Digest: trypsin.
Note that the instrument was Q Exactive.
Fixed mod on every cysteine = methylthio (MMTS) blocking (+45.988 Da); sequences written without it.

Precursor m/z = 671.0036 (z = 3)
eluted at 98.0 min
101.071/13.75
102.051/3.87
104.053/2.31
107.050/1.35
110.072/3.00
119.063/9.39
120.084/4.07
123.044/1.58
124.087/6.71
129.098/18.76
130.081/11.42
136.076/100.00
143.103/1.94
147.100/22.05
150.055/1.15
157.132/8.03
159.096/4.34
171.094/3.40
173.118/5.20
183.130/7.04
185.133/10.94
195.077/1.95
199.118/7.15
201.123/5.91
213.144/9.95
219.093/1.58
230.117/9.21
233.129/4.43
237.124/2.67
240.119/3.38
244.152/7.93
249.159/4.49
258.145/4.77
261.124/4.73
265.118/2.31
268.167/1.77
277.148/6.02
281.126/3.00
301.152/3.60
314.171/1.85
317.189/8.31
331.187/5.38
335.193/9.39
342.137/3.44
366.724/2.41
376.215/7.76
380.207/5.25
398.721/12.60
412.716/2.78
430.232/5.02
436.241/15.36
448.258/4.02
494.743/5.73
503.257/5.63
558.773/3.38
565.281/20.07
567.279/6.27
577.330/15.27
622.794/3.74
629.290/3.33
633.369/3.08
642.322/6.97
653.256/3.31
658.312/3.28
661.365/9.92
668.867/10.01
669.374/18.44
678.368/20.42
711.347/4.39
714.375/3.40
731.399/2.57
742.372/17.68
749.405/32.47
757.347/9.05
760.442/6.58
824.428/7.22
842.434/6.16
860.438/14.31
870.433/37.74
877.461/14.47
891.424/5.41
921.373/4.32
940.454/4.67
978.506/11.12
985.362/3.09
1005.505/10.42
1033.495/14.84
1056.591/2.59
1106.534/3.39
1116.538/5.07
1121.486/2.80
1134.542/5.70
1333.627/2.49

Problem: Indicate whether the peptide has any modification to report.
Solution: No, none to report.

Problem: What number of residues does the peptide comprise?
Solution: Its length is 17 residues.

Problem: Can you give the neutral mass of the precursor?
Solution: Evaluating 3 × (m/z − 1.00728) gives 2009.989 Da.

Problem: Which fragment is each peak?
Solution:
335.19: y3
436.24: y4
565.28: y5
678.37: y6
749.41: y7
877.46: y8
978.51: y9
742.37: b6
870.43: b7
1033.50: b8
1134.54: b9
1333.63: b11
159.10: y3-H2O++
731.40: y7-H2O
860.44: y8-NH3
430.23: y8-H2O++
940.45: y16-H2O++
1116.54: b9-H2O
558.77: b9-H2O++
622.79: b10-H2O++
658.31: b11-H2O++
201.12: a2
714.38: a6
842.43: a7
1005.51: a8
237.12: YT-CO internal
265.12: YT internal
301.15: TQA internal
314.17: AIE internal
101.07: Q immonium
136.08: Y immonium

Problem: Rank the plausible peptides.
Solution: IDDRLEQYTQAIETSTK 99%

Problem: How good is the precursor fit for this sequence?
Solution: m/z calculated: 671.0041. Resulting error: -0.8 ppm.

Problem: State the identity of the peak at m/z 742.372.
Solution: m/z 742.372, ion b6, the first 6 residues (IDDRLE), charge 1+.

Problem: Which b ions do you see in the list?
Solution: b6, b7, b8, b9 and b11.